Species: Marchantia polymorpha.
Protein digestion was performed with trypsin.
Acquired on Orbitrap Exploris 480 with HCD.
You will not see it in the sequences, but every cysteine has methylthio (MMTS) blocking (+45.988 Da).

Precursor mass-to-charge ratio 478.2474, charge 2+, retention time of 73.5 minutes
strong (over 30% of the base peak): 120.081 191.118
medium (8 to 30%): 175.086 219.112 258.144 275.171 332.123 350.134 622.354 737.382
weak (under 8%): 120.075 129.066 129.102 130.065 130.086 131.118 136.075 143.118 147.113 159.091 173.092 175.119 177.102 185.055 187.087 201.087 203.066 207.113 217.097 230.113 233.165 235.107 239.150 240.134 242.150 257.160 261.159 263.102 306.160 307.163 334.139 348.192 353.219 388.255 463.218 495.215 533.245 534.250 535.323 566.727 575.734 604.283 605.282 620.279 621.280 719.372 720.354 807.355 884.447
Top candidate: AFDSFLQK
Estimated confidence: 99%
Calculated mass: 954.4811 Da | Share of listed intensity explained: 83% | Precursor neutral mass: 954.480 Da | Residues the ladder does not order: none
Identified fragments: 147.113: y1, 275.171: y2, 388.255: y3, 535.323: y4, 622.354: y5, 737.382: y6, 884.447: y7, 219.112: b2, 334.139: b3, 129.102: y1-18, 130.086: y1-17, 257.160: y2-18, 258.144: y2-17, 719.372: y6-18, 720.354: y6-17, 191.118: a2, 185.055: internal DS-18, 203.066: internal DS, 207.113: internal SF-28, 217.097: internal SF-18, 233.165: internal FL-28, 235.107: internal SF, 242.150: internal LQ, 261.159: internal FL, 263.102: internal FD, 332.123: internal FDS-18, 348.192: internal SFL, 350.134: internal FDS, 463.218: internal DSFL, 120.081: F immonium